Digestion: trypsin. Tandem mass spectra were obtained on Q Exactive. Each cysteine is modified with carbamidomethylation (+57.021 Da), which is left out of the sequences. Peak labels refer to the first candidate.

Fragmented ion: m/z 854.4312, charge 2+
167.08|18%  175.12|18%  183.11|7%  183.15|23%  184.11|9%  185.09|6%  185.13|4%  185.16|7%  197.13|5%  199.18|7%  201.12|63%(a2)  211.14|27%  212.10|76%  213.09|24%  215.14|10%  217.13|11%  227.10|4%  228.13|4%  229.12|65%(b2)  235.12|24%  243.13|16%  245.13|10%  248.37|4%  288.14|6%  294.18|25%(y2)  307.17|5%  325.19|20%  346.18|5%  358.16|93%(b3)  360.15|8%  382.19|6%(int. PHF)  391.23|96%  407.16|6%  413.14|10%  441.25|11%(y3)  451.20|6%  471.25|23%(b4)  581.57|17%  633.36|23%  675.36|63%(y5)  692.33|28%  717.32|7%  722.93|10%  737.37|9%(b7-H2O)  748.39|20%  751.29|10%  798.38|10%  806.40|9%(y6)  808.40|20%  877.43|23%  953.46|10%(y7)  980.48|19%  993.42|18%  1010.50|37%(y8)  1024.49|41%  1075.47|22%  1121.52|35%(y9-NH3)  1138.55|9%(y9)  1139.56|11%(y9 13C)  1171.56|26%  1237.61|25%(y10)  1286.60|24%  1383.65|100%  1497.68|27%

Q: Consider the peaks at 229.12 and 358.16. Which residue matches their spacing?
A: The peaks are 129.04 apart, matching glutamate (E) with residue mass 129.04.

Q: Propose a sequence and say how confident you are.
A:
1. DLELVQGFMPHFFK (confidence 99%)